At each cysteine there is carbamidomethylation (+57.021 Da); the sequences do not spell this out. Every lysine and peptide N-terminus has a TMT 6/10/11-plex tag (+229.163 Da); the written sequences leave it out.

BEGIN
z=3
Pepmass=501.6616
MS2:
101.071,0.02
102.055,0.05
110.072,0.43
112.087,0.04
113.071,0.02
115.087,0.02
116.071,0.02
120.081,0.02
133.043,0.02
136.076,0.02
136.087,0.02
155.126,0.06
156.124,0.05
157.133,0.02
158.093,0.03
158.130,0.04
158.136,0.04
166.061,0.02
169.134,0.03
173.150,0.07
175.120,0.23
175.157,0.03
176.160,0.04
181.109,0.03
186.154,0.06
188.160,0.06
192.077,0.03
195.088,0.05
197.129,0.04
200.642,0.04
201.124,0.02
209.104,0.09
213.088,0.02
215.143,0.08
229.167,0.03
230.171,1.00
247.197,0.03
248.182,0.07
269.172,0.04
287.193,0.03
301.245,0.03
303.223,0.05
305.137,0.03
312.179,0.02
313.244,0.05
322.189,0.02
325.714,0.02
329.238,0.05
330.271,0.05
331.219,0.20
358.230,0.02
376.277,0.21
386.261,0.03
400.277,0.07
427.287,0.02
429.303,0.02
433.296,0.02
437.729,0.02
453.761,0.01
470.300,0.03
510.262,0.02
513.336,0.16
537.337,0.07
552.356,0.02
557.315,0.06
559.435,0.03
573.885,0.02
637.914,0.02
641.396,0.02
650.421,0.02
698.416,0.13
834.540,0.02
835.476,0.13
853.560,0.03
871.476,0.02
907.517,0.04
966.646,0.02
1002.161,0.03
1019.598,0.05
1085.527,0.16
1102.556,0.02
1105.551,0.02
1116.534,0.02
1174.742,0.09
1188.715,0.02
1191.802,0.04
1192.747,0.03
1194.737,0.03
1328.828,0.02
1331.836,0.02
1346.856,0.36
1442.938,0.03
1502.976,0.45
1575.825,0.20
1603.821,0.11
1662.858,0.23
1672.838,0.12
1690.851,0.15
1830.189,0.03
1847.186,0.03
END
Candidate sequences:
1. VAHLALKHR - 0.99
PTMs: only the fixed ones
Formula: C63[13C]8H121N19[15N]2O14
Monoisotopic mass: 1501.9611 Da
Error: +1.2 ppm
Explained intensity: 39%
Backbone bonds with an ion: 7 of 8
Measured neutral mass: 1501.963 Da
Residues the ladder does not order: A5-L6
Assignments:
  175.120 y1
  312.179 y2
  853.560 y5
  427.287 y5^2
  966.646 y6
  552.356 y7^2
  1174.742 y8
  329.238 b1
  400.277 b2
  537.337 b3
  269.172 b3^2
  650.421 b4
  325.714 b4^2
  834.540 b6
  1191.802 b7
  158.093 y1-NH3
  301.245 a1
  1502.976 precursor
  110.072 H immonium
  112.087 R-NH3 immonium
  230.171 tag ion

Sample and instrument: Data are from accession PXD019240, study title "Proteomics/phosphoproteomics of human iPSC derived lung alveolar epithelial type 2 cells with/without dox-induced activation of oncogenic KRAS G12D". The sample was obtained from Homo sapiens. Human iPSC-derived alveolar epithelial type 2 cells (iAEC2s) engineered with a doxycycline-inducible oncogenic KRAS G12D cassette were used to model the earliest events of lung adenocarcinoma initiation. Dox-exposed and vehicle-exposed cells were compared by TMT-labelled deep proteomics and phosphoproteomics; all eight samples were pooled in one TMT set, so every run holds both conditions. Proteins were proteolysed with trypsin. Instrument used: Q Exactive HF-X. Peaks come from MaxQuant's processed lists, in which most multiply charged fragments are given as 1+.